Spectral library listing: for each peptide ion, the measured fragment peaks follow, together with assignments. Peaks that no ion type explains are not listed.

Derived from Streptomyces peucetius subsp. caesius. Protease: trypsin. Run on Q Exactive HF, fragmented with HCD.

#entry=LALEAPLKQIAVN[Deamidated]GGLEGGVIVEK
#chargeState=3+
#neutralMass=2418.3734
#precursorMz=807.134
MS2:
{185.129, 0.90} b(2)
{230.077, 0.27} int N[Deamidated]GG
{258.144, 0.24} y(2)-H2O
{276.155, 0.22} y(2)
{298.211, 0.23} b(3)
{314.171, 0.47} int ALE
{339.240, 0.34} int PLK
{343.161, 0.25} int AVN[Deamidated]G
{375.223, 0.34} y(3)
{385.209, 0.33} int ALEA
{427.259, 0.17} b(4)
{467.297, 0.21} int PLKQ
{488.309, 0.35} y(4)
{580.380, 0.17} int PLKQI
{636.347, 0.15} y(13)++
{651.421, 0.66} int PLKQIA
{701.419, 0.74} y(7)
{830.466, 0.60} y(8)
{836.515, 0.15} b(8)
{943.543, 0.15} y(9)
{961.547, 0.15} y(19)++
{964.584, 0.63} b(9)
{1000.569, 0.28} y(10)
{1057.589, 0.44} y(11)
{1172.615, 1.00} y(12)
{1271.683, 0.35} y(13)
{1342.719, 0.20} y(14)
Match probability: 0.99

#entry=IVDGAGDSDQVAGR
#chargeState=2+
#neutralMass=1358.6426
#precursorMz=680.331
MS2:
{173.056, 0.16} int DG
{175.119, 0.24} y(1)
{185.165, 1.00} a(2)
{213.160, 0.27} b(2)
{232.137, 0.14} y(2)
{303.177, 0.22} y(3)
{530.308, 0.32} y(5)
{732.359, 0.43} y(7)
{904.417, 0.76} y(9)
{1032.469, 0.45} y(11)
{1147.499, 0.68} y(12)
Match probability: 0.99

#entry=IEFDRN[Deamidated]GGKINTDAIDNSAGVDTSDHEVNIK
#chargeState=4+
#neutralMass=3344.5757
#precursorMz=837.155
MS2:
{243.133, 0.52} b(2)
{260.198, 0.32} y(2)
{272.124, 0.81} int GVD
{370.208, 0.28} y(6)++
{374.241, 0.37} y(3)
{402.163, 0.42} int NTDA
{473.308, 0.28} y(4)
{521.762, 0.41} y(9)++
{579.276, 0.27} y(10)++
{602.351, 0.32} y(5)
{657.318, 0.31} y(12)++
{739.414, 0.50} y(6)
{776.360, 0.96} b(6)
{823.411, 0.26} b(15)++
{854.427, 0.33} y(7)
{880.932, 0.43} b(16)++
{907.432, 0.39} y(17)++
{941.467, 0.46} y(8)
{1018.494, 0.54} b(9)
{1042.512, 0.61} y(9)
{1157.544, 1.00} y(10)
{1313.636, 0.75} y(12)
Match probability: 0.95